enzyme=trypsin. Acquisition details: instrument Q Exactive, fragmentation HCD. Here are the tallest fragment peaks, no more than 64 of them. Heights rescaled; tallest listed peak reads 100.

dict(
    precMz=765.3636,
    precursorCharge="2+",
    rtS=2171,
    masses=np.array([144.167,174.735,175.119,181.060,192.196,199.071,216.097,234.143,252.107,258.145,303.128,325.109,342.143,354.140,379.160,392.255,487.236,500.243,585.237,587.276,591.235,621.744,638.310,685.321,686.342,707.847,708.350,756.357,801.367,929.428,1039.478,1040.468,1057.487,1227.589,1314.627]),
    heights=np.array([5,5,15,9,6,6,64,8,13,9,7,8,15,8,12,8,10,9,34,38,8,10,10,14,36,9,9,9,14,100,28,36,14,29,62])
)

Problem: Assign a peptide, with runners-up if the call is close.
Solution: SQSGLQGADVSHESK (99%)

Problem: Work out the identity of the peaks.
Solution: 199.071 b2-NH3; 216.097 b2; 234.143 y2; 258.145 int(SGL); 303.128 b3; 342.143 b4-H2O; 354.140 int(SHE); 500.243 y4; 587.276 y5; 686.342 y6; 756.357 precursor-H2O²⁺; 801.367 y7; 929.428 y9; 1039.478 y10-H2O; 1040.468 y10-NH3; 1057.487 y10; 1227.589 y12; 1314.627 y13

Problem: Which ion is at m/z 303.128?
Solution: m/z 303.128 = b3; the first 3 residues (SQS), charge 1+.